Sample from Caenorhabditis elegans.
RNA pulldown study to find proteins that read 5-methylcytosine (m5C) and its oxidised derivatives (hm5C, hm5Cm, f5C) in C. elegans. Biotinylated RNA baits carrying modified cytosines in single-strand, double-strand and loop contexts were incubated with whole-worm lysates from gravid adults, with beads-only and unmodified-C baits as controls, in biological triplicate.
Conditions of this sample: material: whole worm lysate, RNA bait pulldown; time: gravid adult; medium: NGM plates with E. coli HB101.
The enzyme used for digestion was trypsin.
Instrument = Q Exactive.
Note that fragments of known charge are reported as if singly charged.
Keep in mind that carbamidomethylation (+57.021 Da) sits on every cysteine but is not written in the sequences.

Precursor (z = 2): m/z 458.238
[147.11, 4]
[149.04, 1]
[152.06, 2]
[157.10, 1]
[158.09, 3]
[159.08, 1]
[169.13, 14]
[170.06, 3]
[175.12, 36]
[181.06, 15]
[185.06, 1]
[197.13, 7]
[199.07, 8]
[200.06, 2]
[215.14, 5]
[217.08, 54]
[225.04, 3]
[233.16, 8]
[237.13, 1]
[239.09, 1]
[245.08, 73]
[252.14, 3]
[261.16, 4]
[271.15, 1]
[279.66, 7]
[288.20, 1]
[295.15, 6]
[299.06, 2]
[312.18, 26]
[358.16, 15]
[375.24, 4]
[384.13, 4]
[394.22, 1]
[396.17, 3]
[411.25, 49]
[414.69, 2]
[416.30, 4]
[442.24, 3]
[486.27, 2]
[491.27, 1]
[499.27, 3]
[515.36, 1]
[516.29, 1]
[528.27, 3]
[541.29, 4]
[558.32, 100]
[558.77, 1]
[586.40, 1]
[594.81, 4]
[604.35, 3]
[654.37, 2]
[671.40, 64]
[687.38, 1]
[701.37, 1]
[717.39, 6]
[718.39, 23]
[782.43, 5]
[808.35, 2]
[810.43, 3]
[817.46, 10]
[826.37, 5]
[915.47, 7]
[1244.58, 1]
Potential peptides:
1. DELFVHR (99%)
Modifications: none
Molecular formula: C41H62N12O12
Calculated monoisotopic mass: 914.4610 Da
Backbone bonds with an ion: 5 of 6
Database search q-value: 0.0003
Protein match: RRM domain-containing protein (rbm-25, H2L2D0)
Taxon: Caenorhabditis elegans
Observed mass: 914.461 Da
Assignments: y1-NH3 = 158.09 | y1 = 175.12 | a2 = 217.08 | internal LF-CO = 233.16 | internal VH = 237.13 | b2 = 245.08 | internal LF = 261.16 | y4-NH3^2+ = 271.15 | y4^2+ = 279.66 | y2-NH3 = 295.15 | y2 = 312.18 | b3 = 358.16 | y3-NH3 = 394.22 | y3 = 411.25 | y4-NH3 = 541.29 | y4 = 558.32 | y5-NH3 = 654.37 | y5 = 671.40 | y6-H2O = 782.43 | precursor = 915.47